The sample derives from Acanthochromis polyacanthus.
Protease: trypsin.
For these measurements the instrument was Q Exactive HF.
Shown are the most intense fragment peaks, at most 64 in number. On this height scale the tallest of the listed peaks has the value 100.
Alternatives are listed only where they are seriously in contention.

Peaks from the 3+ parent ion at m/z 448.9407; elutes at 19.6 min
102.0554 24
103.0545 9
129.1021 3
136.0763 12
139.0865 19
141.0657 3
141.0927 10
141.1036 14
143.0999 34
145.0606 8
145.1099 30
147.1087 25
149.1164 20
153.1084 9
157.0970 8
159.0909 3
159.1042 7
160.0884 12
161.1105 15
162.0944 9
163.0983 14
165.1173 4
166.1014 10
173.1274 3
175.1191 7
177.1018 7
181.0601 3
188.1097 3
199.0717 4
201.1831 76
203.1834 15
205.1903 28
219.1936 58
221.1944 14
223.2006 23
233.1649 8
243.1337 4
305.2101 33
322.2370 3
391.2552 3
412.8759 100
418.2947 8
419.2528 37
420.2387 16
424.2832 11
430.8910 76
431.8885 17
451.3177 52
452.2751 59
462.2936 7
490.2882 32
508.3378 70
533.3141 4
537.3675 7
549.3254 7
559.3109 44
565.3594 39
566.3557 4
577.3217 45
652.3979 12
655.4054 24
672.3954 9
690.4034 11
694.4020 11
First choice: (+304.21)-NASIFGK(+304.21) - 99%
Modified residues: an iTRAQ 8-plex tag on the N-terminus and an iTRAQ 8-plex tag on K7; Chemical formula: C47[13C]14H101N15[15N]2O16; Error: -1.5 ppm; Intensity explained: 29%; Backbone bonds with an ion: 6 of 6; Protein's organism: Acanthochromis polyacanthus
Peak assignments:
102.0554 24 unassigned
103.0545 9 unassigned
129.1021 3 unassigned
136.0763 12 unassigned
139.0865 19 unassigned
141.0657 3 unassigned
141.0927 10 unassigned
141.1036 14 unassigned
143.0999 34 unassigned
145.0606 8 unassigned
145.1099 30 unassigned
147.1087 25 unassigned
149.1164 20 unassigned
153.1084 9 unassigned
157.0970 8 unassigned
159.0909 3 unassigned
159.1042 7 unassigned
160.0884 12 unassigned
161.1105 15 unassigned
162.0944 9 unassigned
163.0983 14 unassigned
165.1173 4 unassigned
166.1014 10 unassigned
173.1274 3 unassigned
175.1191 7 unassigned
177.1018 7 unassigned
181.0601 3 unassigned
188.1097 3 unassigned
199.0717 4 unassigned
201.1831 76 unassigned
203.1834 15 unassigned
205.1903 28 unassigned
219.1936 58 unassigned
221.1944 14 unassigned
223.2006 23 unassigned
233.1649 8 unassigned
243.1337 4 unassigned
305.2101 33 whole tag
322.2370 3 unassigned
391.2552 3 a1
412.8759 100 unassigned
418.2947 8 unassigned
419.2528 37 b1
420.2387 16 unassigned
424.2832 11 unassigned
430.8910 76 unassigned
431.8885 17 unassigned
451.3177 52 y1
452.2751 59 unassigned
462.2936 7 a2
490.2882 32 b2
508.3378 70 y2
533.3141 4 unassigned
537.3675 7 unassigned
549.3254 7 a3
559.3109 44 b3-H2O
565.3594 39 unassigned
566.3557 4 unassigned
577.3217 45 b3
652.3979 12 unassigned
655.4054 24 y3
672.3954 9 b4-H2O
690.4034 11 b4
694.4020 11 unassigned